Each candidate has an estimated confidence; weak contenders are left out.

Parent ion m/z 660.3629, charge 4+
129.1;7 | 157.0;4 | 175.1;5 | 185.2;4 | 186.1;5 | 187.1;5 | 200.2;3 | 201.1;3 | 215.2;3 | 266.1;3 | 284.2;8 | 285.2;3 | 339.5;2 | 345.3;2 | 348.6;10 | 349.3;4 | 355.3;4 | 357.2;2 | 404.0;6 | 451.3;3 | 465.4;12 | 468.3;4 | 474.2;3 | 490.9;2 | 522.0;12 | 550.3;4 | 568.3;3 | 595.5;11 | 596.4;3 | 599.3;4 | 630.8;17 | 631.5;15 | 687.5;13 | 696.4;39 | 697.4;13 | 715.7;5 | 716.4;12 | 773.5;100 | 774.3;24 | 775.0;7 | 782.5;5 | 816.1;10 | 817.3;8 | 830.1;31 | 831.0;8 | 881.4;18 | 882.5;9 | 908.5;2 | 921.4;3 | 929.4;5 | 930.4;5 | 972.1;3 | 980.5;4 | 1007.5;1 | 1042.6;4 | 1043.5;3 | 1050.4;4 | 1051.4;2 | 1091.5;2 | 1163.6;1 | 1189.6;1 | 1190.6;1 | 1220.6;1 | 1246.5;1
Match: (-17.03)-QLRTNVPHIFAIGDIVGQPMLAHK
Match confidence: 99%
Modifications: cyclisation to pyroglutamate on the N-terminus | Precursor mass error: +0.4 ppm | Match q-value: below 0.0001 | Order not fixed by the main ion series: Q1-H8, G13-D14, G17-Q18, H23-K24
Fragment assignments:
129.1;7 (y1-H2O) | 157.0;4 (unknown) | 175.1;5 (unknown) | 185.2;4 (unknown) | 186.1;5 (unknown) | 187.1;5 (unknown) | 200.2;3 (unknown) | 201.1;3 (unknown) | 215.2;3 (unknown) | 266.1;3 (y2-H2O) | 284.2;8 (y2) | 285.2;3 (unknown) | 339.5;2 (unknown) | 345.3;2 (unknown) | 348.6;10 (y6++ or b6++) | 349.3;4 (unknown) | 355.3;4 (y3) | 357.2;2 (unknown) | 404.0;6 (unknown) | 451.3;3 (y4-NH3) | 465.4;12 (b8++) | 468.3;4 (y4) | 474.2;3 (unknown) | 490.9;2 (y9++) | 522.0;12 (b9++) | 550.3;4 (unknown) | 568.3;3 (a5) | 595.5;11 (b10++) | 596.4;3 (unknown) | 599.3;4 (y5) | 630.8;17 (b11++) | 631.5;15 (unknown) | 687.5;13 (b12++) | 696.4;39 (y6) | 697.4;13 (y6 13C) | 715.7;5 (unknown) | 716.4;12 (unknown) | 773.5;100 (b14++) | 774.3;24 (unknown) | 775.0;7 (unknown) | 782.5;5 (unknown) | 816.1;10 (unknown) | 817.3;8 (unknown) | 830.1;31 (b15++) | 831.0;8 (unknown) | 881.4;18 (y8) | 882.5;9 (y8 13C) | 908.5;2 (unknown) | 921.4;3 (unknown) | 929.4;5 (b8) | 930.4;5 (unknown) | 972.1;3 (b18++) | 980.5;4 (y9) | 1007.5;1 (unknown) | 1042.6;4 (b9) | 1043.5;3 (b9 13C) | 1050.4;4 (unknown) | 1051.4;2 (unknown) | 1091.5;2 (unknown) | 1163.6;1 (unknown) | 1189.6;1 (b10) | 1190.6;1 (b10 13C) | 1220.6;1 (unknown) | 1246.5;1 (unknown)

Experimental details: Protease: trypsin. Fragment spectra were generated by HCD and measured on Orbitrap Fusion. The fragment scans are low resolution (about ±0.5 m/z).